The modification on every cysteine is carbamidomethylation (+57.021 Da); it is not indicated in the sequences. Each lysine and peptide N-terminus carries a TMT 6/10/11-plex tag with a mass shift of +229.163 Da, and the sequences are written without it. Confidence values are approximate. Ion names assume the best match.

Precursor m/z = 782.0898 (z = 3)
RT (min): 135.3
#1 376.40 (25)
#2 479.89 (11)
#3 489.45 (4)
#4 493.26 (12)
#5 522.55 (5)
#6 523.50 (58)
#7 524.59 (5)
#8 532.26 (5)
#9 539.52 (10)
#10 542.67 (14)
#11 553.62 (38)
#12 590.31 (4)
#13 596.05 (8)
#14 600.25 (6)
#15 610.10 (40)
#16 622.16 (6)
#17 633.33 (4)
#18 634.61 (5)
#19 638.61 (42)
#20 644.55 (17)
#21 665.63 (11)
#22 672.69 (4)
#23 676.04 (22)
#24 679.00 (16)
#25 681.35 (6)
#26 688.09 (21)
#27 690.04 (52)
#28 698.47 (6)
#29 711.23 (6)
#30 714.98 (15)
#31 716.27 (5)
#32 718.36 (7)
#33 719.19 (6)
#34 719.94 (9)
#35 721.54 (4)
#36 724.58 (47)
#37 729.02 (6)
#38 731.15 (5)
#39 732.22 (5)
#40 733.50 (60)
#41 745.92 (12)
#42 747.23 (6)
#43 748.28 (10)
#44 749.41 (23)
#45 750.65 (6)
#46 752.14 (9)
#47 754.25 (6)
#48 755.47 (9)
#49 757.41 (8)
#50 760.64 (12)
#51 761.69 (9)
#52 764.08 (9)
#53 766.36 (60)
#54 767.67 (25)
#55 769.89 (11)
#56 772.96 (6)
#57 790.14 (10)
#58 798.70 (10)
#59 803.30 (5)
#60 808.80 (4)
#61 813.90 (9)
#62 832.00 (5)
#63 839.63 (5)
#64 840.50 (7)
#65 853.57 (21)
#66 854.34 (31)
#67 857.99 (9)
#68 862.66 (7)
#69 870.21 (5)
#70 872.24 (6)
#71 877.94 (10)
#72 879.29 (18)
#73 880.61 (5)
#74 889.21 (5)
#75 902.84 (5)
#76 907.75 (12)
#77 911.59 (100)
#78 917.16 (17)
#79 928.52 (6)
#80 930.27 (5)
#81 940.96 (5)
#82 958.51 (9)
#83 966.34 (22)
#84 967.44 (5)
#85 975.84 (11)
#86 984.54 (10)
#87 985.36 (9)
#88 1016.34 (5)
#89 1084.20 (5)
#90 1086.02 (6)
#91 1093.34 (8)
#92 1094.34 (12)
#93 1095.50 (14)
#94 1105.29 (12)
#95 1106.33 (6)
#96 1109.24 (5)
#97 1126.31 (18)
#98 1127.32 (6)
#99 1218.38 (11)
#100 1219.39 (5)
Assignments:
ion	m/z
y1	376.40
y2	523.50
y3	638.61
y4	766.36
y5	879.29
y6	966.34
y7	1126.31
b4	698.47
b6	958.51
b6²⁺	479.89
b7²⁺	553.62
b8²⁺	610.10
b9²⁺	690.04
b10²⁺	733.50
b11²⁺	790.14
b12²⁺	854.34
b13²⁺	911.59
y4-H2O	748.28
y4-NH3	749.41
b10-H2O²⁺	724.58
y2+i	524.59
y6+i	967.44
y7+i	1127.32
Likeliest peptide: RPNTPYFICSIQDFK [99%]
Mass error: +1.0 ppm
Backbone bonds with an ion: 10 of 14
Species: Homo sapiens
Residues the ladder does not order: R1-T4, P5-Y6

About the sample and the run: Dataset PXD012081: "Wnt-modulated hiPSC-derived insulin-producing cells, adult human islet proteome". organism=Homo sapiens. Recorded for this sample: run type: fraction series; material: hiPSC-derived pancreatic endocrine cells and adult pancreatic islets (mixed in TMT pool); extract: basic pH reversed-phase peptide fraction. For digestion, trypsin was used. Mass spectrometer Orbitrap Fusion, fragmentation CID. MS2 resolution: low (0.5 m/z tolerance).